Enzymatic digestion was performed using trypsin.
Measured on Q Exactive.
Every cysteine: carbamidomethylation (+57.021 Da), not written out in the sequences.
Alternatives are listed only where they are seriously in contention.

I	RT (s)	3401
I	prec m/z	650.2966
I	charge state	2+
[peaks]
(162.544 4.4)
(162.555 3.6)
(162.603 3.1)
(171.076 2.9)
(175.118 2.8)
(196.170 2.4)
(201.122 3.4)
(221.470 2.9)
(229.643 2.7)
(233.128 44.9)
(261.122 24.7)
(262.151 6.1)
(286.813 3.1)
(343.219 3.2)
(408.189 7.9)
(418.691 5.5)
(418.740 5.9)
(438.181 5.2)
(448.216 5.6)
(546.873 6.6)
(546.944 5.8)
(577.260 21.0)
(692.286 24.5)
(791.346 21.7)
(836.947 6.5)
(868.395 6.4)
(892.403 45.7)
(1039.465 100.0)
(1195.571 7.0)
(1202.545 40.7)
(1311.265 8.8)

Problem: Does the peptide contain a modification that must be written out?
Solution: None to report.

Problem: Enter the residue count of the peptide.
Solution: The peptide is 11 residues long.

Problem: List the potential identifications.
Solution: PYFTVDEGESR
Conf.: confident, 99%
Runners-up: none found

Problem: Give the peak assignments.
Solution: 175.118 = y1 | 201.122 = internal-TV | 233.128 = a2 | 261.122 = b2 | 262.151 = y2 | 408.189 = b3 | 448.216 = y4 | 577.260 = y5 | 692.286 = y6 | 791.346 = y7 | 892.403 = y8 | 1039.465 = y9 | 1202.545 = y10